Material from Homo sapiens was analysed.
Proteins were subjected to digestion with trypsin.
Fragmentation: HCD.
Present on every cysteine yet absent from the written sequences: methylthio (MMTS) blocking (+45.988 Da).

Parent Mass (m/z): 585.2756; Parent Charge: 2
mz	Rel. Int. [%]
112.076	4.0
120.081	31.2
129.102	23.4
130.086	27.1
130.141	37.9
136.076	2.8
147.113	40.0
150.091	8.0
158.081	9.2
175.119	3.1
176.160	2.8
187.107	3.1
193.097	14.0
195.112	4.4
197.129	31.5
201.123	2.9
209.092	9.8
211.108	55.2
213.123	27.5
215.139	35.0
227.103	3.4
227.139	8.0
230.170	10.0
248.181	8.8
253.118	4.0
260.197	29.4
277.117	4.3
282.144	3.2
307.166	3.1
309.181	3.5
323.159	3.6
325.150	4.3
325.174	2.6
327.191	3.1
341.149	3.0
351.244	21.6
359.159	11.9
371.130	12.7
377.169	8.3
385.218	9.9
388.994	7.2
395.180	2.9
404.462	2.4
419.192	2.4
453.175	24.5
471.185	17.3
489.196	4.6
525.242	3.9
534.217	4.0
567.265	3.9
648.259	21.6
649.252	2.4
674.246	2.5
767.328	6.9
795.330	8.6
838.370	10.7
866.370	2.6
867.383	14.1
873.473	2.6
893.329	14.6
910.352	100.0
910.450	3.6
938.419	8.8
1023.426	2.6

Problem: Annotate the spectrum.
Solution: 120.081 = F immonium, 129.102 = y1-H2O, 130.086 = y1-NH3, 147.113 = y1, 260.197 = y2, 385.218 = b3, 534.217 = b4, 648.259 = b5, 767.328 = y6-H2O, 795.330 = b6, 893.329 = b7-NH3, 910.352 = b7, 1023.426 = b8

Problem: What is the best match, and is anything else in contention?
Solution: RLDCNFDIK, 0.98

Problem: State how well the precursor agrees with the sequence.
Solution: Against the calculated m/z of 585.2757, the error is -0.2 ppm.